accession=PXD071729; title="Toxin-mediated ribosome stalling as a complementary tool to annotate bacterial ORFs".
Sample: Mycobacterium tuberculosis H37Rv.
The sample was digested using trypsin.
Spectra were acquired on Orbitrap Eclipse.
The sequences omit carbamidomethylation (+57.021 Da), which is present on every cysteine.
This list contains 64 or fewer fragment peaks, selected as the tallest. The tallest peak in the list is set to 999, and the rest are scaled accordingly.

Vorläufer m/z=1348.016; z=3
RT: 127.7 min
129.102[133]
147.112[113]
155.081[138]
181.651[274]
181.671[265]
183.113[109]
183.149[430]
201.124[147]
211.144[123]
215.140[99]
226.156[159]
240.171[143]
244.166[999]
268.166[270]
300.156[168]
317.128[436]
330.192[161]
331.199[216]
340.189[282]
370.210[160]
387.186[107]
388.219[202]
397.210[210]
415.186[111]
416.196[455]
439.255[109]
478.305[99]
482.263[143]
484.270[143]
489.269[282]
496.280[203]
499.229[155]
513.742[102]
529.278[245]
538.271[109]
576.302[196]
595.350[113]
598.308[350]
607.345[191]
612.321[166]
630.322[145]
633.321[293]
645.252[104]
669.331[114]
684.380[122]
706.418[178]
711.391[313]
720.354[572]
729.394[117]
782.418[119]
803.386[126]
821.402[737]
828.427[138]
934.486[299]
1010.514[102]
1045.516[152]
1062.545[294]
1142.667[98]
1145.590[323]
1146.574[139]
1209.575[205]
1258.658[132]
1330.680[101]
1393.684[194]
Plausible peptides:
* GMQVLTVADLLASDPIGPIEVGEDDLALM(+15.99)QLTSGSTGSPK (90%)
Modified residues: oxidation on M29; Formula: C173H289N43O63S2; Calculated monoisotopic mass: 4041.0174 Da; Matched intensity: 75%; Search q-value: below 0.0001; Order not fixed by the main ion series: G1-Q3, A8-L26, A27-L28
Fragment ions:
- y1-H2O, 129.102
- y1, 147.112
- internal GP, 155.081
- internal TV-H2O, 183.113
- internal PI-CO, 183.149
- internal TV, 201.124
- internal PI, 211.144
- internal LT, 215.140
- y2-H2O, 226.156
- y2, 244.166
- internal PIG, 268.166
- internal ADL, 300.156
- b3, 317.128
- y3, 331.199
- internal PIE, 340.189
- y4-H2O, 370.210
- internal TVAD, 387.186
- y4, 388.219
- internal GPIE, 397.210
- internal EVGE, 415.186
- b4, 416.196
- internal PIEV, 439.255
- internal PIGPI, 478.305
- y5, 489.269
- internal PIEVG, 496.280
- b5, 529.278
- y6, 576.302
- internal PIGPIE, 607.345
- b6-H2O, 612.321
- b6, 630.322
- y7, 633.321
- b7-H2O, 711.391
- y8, 720.354
- b7, 729.394
- b8-H2O, 782.418
- y9-H2O, 803.386
- y9, 821.402
- y10, 934.486
- y11-NH3, 1045.516
- y11, 1062.545
- y12, 1209.575
- y13-CH4SO, 1258.658
- y14, 1393.684